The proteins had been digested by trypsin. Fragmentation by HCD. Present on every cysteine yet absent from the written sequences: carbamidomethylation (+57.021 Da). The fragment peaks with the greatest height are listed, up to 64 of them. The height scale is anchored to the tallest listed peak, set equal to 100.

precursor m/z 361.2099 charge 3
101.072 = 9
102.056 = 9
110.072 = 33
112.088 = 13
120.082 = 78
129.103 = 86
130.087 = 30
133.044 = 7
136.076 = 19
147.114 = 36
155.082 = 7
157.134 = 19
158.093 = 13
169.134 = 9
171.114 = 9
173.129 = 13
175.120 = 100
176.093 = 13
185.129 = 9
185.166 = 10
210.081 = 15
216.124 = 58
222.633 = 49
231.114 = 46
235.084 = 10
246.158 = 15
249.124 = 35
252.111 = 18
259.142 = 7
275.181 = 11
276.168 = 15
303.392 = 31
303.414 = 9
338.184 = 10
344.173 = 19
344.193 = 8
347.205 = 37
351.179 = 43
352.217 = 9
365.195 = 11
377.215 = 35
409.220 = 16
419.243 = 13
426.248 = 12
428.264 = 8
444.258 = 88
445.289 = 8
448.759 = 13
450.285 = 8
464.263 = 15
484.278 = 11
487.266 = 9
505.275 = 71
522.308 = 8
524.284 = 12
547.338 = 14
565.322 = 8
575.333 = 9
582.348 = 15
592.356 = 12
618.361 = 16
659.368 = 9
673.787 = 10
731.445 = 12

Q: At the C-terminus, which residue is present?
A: The residue is arginine (R).

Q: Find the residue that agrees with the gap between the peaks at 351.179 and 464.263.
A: A difference of 113.084 is observed; it matches leucine or isoleucine (L/I), residue mass 113.084.

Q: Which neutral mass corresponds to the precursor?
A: In daltons, 1080.608, from (m/z − 1.00728) × 3.

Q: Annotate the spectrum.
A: 175.120 (y1+) | 276.168 (y2+) | 377.215 (y3+) | 505.275 (y5+) | 618.361 (y6+) | 731.445 (y7+) | 351.179 (b3+) | 176.093 (b3++) | 464.263 (b4+) | 158.093 (y1-NH3+) | 259.142 (y2-NH3+) | 487.266 (y5-H2O+) | 365.195 (NHL internal) | 110.072 (immonium H) | 112.088 (immonium R-NH3)

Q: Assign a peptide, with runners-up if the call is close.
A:
1. VNHLIGATTR (99%)

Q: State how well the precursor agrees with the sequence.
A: With a calculated m/z of 361.2086, the error comes to +3.6 ppm.

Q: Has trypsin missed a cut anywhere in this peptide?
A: Zero missed sites.